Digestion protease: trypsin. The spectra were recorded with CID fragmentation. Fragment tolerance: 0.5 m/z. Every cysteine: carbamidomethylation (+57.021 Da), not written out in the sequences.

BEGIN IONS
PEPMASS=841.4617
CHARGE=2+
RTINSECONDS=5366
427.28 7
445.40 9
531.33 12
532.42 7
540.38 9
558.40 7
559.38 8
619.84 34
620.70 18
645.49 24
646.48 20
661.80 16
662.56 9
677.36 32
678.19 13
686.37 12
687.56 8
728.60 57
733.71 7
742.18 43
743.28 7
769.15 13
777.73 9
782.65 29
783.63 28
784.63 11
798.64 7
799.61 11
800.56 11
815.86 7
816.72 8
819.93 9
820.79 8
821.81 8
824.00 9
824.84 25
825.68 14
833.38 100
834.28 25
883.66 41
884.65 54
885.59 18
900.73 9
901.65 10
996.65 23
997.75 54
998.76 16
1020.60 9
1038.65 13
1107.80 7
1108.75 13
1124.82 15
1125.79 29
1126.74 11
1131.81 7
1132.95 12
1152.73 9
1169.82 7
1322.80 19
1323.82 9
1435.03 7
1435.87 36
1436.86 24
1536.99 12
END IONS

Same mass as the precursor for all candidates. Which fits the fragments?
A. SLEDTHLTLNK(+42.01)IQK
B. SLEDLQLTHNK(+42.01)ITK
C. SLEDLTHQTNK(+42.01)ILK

Choice B (SLEDLQLTHNK(+42.01)ITK). Compare the matched b and y ions: 5 for A, 15 for B and 5 for C.

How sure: 90%
Explained peaks:
427.28 b4-H2O
445.40 b4
540.38 b5-H2O
558.40 b5
619.84 y10^2+
645.49 y5
677.36 y11^2+
686.37 b6
782.65 y6
799.61 b7
883.66 y7
900.73 b8
996.65 y8
1020.60 b9-NH3
1107.80 y9-NH3
1124.82 y9
1435.03 b12